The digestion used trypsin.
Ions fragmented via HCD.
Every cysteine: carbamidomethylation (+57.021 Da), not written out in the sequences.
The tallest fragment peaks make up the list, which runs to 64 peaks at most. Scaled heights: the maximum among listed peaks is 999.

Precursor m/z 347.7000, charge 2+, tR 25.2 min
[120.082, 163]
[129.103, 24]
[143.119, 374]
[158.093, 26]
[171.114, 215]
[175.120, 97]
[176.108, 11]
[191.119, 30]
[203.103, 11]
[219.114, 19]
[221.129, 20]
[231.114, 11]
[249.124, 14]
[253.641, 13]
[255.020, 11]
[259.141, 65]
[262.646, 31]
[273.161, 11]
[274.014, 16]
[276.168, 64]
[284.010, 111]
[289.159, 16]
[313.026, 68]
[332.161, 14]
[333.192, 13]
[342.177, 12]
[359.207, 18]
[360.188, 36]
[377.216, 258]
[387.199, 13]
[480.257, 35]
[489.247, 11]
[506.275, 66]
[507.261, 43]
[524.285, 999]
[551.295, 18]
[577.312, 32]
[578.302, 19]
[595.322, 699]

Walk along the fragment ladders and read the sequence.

The neutral mass is 693.385 Da for the 2+ precursor at m/z 347.7000.

y series, read from the C-terminus, starting from water plus a proton (19.018):
y1 175.120: +156.102 = R
y2 276.168: +101.048 = T
y3 377.216: +101.048 = T
y4 524.285: +147.069 = F
y5 595.322: +71.037 = A
What is left from the last y ion to MH+: 99.07 = V

This spectrum was matched to VAFTTR, which has a computed mass of 693.381 Da.

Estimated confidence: 99%
Matched peaks: 120.08 Imm-F, 143.12 a_2, 158.09 y_1-NH3, 171.11 b_2, 175.12 y_1, 191.12 internal AF-CO, 203.10 internal TT, 219.11 internal AF, 221.13 internal FT-CO, 231.11 internal FT-H2O, 249.12 internal FT, 253.64 y_4-H2O²⁺, 259.14 y_2-NH3, 262.65 y_4²⁺, 276.17 y_2, 289.16 y_5-H2O²⁺, 359.21 y_3-H2O, 360.19 y_3-NH3, 377.22 y_3, 506.28 y_4-H2O, 507.26 y_4-NH3, 524.29 y_4, 577.31 y_5-H2O, 595.32 y_5